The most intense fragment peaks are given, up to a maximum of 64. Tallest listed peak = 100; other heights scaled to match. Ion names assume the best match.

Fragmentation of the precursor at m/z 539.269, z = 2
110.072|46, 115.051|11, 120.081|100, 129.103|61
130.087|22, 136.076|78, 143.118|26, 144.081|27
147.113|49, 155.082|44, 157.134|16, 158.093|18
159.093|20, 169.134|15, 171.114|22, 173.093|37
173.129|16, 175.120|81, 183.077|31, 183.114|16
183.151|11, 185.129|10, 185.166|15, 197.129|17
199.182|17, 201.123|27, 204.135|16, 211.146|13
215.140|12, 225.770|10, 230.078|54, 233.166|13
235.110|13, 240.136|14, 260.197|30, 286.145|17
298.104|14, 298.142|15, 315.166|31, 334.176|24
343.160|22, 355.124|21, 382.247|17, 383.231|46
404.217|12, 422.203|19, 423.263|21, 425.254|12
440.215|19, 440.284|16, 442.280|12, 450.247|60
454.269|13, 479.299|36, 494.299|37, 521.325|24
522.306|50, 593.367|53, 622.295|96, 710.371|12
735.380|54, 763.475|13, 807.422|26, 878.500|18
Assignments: y(1) +R (175.12), y(4) +FGA (450.25), y(6) +GD (622.30), y(7) +L (735.38), b(2) +GG (115.05), b(3) +D (230.08), b(4) +L (343.16), y(1)-NH3 (158.09), a(4) (315.17), imm F (120.08)
Leading candidate: GGDLLGDFGAR - 99%
Monoisotopic mass: 1076.5251 Da; Share of listed intensity explained: 29%; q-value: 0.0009; Neutral mass: 1076.523 Da

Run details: Proteins were subjected to digestion with trypsin. The technique used to fragment the peptides was HCD.